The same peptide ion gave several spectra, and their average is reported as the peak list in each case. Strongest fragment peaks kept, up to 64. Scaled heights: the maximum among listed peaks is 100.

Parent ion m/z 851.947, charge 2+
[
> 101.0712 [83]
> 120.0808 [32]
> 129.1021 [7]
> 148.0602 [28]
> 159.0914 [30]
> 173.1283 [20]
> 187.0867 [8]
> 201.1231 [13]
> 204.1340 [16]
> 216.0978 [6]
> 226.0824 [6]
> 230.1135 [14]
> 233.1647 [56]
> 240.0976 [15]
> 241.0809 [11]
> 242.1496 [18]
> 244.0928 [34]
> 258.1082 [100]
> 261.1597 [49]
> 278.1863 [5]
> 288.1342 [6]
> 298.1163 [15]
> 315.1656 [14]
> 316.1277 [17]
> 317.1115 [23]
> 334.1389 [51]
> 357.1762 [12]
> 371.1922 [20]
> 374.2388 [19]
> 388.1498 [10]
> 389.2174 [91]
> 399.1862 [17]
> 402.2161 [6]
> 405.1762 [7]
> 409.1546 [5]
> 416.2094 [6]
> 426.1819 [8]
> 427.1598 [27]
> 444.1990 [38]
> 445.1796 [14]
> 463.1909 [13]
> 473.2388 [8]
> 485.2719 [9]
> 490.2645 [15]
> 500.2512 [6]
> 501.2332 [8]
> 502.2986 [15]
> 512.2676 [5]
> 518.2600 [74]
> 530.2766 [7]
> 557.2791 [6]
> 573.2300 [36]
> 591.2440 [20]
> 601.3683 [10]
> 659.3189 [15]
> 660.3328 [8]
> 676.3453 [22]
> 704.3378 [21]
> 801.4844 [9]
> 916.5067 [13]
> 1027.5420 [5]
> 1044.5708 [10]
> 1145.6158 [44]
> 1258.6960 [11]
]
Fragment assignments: y2 204.13, y4 374.24, y5 502.30, y6 601.37, y8 801.48, y9 916.51, y10 1044.57, y11 1145.62, y12 1258.70, b2 201.12, b6 659.32, y1-H2O 129.10, y5-NH3 485.27, y10-NH3 1027.54, a2 173.13, imm(Q) 101.07, b6 isotope 660.33
Putative peptide: SIS[+27.9949]EITQDSLVQGLGK - 0.85
Calculated mass: 1701.8785 Da | Explained intensity: 23% | Backbone bonds with an ion: 10 of 15 | Source protein: L-lactate dehydrogenase (lldD, P33232) | Location: 366-381 | Stretches of unproven order: S1-I2, S3-E4, S9-L10, G13-L14, G15-K16

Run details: The material is from Escherichia coli. Dissociation method: HCD.